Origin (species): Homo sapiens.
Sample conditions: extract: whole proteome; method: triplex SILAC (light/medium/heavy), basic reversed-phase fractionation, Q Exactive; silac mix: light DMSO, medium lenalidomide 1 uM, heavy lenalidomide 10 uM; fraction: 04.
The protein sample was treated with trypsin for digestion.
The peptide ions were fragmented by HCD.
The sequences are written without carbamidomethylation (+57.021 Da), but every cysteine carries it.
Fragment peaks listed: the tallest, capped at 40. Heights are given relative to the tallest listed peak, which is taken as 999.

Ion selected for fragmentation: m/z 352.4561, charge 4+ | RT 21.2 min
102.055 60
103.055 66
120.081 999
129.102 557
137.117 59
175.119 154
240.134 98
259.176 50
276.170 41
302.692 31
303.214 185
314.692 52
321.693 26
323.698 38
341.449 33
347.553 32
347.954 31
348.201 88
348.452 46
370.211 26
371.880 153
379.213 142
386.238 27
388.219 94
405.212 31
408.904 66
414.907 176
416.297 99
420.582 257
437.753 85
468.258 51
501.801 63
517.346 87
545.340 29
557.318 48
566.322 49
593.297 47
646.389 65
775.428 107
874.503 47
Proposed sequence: FKEKVEETLKR
Posterior probability: 0.99
Next best: nothing close
Modifications: none
Calculated monoisotopic mass: 1405.7929 Da
Share of listed intensity explained: 67%
Species: Homo sapiens
Observed mass: 1405.795 Da
Order not shown by the fragments: none
Peak labels: 102.055 is E immonium | 120.081 is F immonium | 175.119 is y1 | 259.176 is y4²⁺ | 276.170 is b2 | 303.214 is y2 | 314.692 is y5-H2O²⁺ | 323.698 is y5²⁺ | 347.954 is prec-H2O⁴⁺ | 348.201 is prec-NH3⁴⁺ | 348.452 is prec-NH3⁴⁺ isotope | 379.213 is y6-H2O²⁺ | 386.238 is KEK internal | 388.219 is y6²⁺ | 405.212 is b3 | 416.297 is y3 | 420.582 is y10³⁺ | 437.753 is y7²⁺ | 501.801 is y8²⁺ | 517.346 is y4 | 557.318 is y9-H2O²⁺ | 566.322 is y9²⁺ | 646.389 is y5 | 775.428 is y6 | 874.503 is y7